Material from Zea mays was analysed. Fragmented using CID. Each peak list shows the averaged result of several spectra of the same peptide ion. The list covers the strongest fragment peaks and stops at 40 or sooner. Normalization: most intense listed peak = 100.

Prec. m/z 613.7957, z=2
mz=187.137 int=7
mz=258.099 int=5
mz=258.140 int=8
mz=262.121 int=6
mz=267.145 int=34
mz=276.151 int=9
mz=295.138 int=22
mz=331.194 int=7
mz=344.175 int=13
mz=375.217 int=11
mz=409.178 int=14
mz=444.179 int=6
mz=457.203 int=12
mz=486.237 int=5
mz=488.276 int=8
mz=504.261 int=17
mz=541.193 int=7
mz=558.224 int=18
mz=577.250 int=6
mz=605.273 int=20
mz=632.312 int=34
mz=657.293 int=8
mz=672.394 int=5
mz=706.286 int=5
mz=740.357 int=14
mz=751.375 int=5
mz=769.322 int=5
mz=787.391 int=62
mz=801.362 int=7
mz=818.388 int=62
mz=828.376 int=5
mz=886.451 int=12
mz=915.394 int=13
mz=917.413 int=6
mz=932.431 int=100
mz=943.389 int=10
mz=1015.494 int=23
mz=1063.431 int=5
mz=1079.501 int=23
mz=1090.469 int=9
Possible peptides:
1. FFNWQEVEK (prob. 0.99)
Mods: none; Molecular formula: C59H79N13O16; Calculated mass: 1225.5768 Da; Intensity explained: 63%; Bonds covered: 7 of 8
Peak identities: int(QE) (258.099), y2-18 (258.140), a2 (267.145), y2 (276.151), b2 (295.138), y3 (375.217), b3 (409.178), int(WQE) (444.179), y4 (504.261), int(NWQE) (558.224), b4-18 (577.250), prec-17(2+) (605.273), y5 (632.312), b5-17 (706.286), y6-17 (801.362), y6 (818.388), y7 (932.431), b8-17 (1063.431), y8 (1079.501)